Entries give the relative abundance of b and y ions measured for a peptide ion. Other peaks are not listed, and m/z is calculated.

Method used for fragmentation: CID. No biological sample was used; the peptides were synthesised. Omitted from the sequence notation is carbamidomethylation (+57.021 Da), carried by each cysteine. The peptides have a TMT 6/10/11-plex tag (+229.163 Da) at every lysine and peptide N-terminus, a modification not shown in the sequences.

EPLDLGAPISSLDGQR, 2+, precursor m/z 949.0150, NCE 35
359.213 25 b1
360.199 42 y3
456.266 3 b2
475.226 6 y4
569.350 6 b3
588.310 1 y5
675.342 1 y6
684.377 100 b4
762.374 5 y7
797.461 13 b5
854.482 13 b6
925.519 32 b7
972.511 20 y9
1022.572 2 b8
1043.548 3 y10
1100.569 15 y11
1135.656 8 b9
1213.654 50 y12
1222.688 3 b10
1309.720 2 b11
1328.680 4 y13
1422.804 5 b12
1441.765 2 y14
1537.831 53 b13
1538.817 45 y15
1722.911 2 b15

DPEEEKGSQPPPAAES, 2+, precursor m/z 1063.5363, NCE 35
345.197 10 b1
377.167 1 y4
474.219 6 y5
571.272 29 y6
665.848 3 b8 2+
668.325 76 y7
700.335 7 b4
713.872 2 y12 2+
729.877 19 b9 2+
778.394 17 y13 2+
796.384 6 y8
826.930 16 b11 2+
829.378 9 b5
842.915 3 y14 2+
875.457 3 b12 2+
883.416 2 y9
891.441 8 y15 2+
910.975 24 b13 2+
940.437 7 y10
946.494 25 b14 2+
1011.015 56 b15 2+
1186.636 6 b6
1243.657 3 b7
1297.695 6 y11
1330.689 4 b8
1426.738 6 y12
1458.748 100 b9
1555.780 7 y13
1781.875 13 y15

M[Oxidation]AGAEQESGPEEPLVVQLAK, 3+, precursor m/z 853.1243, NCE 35
344.731 4 y4 2+
376.276 65 y1
377.206 17 b1
443.800 4 y6 2+
447.313 67 y2
448.243 17 b2
500.342 7 y7 2+
505.264 7 b3
548.868 22 y8 2+
560.397 30 y3
576.301 13 b4
613.390 4 y9 2+
677.911 7 y10 2+
688.456 43 y4
705.344 15 b5
726.437 28 y11 2+
754.948 13 y12 2+
787.524 54 y5
798.464 17 y13 2+
833.402 46 b6
862.985 2 y14 2+
886.592 100 y6
927.015 11 y15 2+
962.445 26 b7
991.536 4 y16 2+
999.676 15 y7
1027.054 7 y17 2+
1049.477 26 b8
1096.729 50 y8
1106.499 33 b9
1203.551 4 b10
1225.772 2 y9
1332.594 9 b11
1461.636 26 b12
1671.773 2 b14
1770.842 2 b15

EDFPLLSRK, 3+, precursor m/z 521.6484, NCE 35
359.213 5 b1
376.276 7 y1
471.819 4 y6 2+
474.240 39 b2
545.353 100 y7 2+
594.335 6 b8 2+
602.866 24 y8 2+
621.308 10 b3
732.493 2 y4
831.445 7 b5
944.529 1 b6

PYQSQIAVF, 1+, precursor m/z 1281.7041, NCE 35
490.286 3 b2
618.345 8 b3
705.377 6 b4
833.435 35 b5
946.520 46 b6
1017.557 71 b7
1116.625 100 b8